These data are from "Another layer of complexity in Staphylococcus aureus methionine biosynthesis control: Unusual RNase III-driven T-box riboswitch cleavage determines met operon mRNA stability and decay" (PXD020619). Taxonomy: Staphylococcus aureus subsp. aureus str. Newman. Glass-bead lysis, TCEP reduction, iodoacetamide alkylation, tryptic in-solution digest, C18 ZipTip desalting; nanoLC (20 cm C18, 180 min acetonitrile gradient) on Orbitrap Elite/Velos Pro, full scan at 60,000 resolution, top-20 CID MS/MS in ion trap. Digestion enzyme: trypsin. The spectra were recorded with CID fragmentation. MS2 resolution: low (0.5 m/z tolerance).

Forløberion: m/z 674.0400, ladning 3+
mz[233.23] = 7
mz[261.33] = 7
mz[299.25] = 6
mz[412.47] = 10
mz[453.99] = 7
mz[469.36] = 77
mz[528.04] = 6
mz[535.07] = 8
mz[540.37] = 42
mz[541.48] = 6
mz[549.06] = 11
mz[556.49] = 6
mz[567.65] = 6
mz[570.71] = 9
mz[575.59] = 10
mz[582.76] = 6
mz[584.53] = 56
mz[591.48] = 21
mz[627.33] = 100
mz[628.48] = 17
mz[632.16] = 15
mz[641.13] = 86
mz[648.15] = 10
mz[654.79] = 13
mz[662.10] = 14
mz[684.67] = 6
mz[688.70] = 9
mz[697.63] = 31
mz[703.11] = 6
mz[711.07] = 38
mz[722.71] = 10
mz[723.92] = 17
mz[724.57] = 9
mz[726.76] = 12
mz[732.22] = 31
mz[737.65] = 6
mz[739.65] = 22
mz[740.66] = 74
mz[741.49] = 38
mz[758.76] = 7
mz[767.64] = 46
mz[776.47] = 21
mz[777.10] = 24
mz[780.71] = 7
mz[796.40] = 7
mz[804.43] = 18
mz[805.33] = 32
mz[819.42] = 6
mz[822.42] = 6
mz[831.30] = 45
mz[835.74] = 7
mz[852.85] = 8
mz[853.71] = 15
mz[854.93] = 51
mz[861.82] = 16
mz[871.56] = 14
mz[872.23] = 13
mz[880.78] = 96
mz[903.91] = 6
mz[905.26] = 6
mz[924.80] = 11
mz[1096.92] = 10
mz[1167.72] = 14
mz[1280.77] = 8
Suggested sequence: FIVTLC(+57.02)HGPAALLSAGINR(+10.01) (weak, 50%) / FIVTLC(+57.02)HGPAALLSAGLNR(+10.01) (weak, 50%)
The I/L forms fit the peaks equally well.
Identified fragments, assuming the first: y6 at 627.33; y17^2 at 880.78; b12^2 at 641.13; y4 at 469.36; y7 at 740.66; b11^2 at 584.53; b15-H2O^2 at 767.64; y16^2 at 831.30; y5 at 540.37; y7 isotope at 741.49; b16^2 at 805.33; b14-H2O^2 at 732.22; b13^2 at 697.63; b15^2 at 776.47; y6 isotope at 628.48; y14^2 at 723.92; b17^2 at 861.82; b12-H2O^2 at 632.16; y8 at 853.71; b7 at 871.56; b11 at 1167.72; b10^2 at 549.06; y9 at 924.80; y3 at 412.47; y12^2 or b11-H2O^2 at 575.59; b13-H2O^2 at 688.70; b12 at 1280.77; b2 at 261.33; y9-H2O^2 at 453.99; y15^2 at 780.71; a2 at 233.23; y5 isotope at 541.48; b5-H2O at 556.49; y2 at 299.25